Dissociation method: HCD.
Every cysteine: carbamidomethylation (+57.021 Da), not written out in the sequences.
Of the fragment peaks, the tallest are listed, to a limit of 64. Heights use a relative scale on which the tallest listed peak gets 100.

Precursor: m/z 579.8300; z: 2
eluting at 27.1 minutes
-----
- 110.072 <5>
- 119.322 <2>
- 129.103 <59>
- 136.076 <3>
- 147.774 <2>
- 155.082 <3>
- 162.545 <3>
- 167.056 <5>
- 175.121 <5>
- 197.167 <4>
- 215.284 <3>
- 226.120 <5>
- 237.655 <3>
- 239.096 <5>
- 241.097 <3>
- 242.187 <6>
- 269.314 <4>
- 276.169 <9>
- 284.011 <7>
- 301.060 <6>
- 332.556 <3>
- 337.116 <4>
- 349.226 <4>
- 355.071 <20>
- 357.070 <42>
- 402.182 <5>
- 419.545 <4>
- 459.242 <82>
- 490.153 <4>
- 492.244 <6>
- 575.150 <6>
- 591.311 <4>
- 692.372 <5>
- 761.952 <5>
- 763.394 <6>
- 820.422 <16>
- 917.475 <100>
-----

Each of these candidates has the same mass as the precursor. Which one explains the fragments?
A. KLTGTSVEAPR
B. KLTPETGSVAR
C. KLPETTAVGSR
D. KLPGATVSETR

D fits best.

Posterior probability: 99%
Peak annotations: 155.082 -> PG internal, 175.121 -> y1, 226.120 -> PGA internal, 242.187 -> b2, 276.169 -> y2, 459.242 -> y9++, 492.244 -> y4, 591.311 -> y5, 692.372 -> y6, 763.394 -> y7, 820.422 -> y8, 917.475 -> y9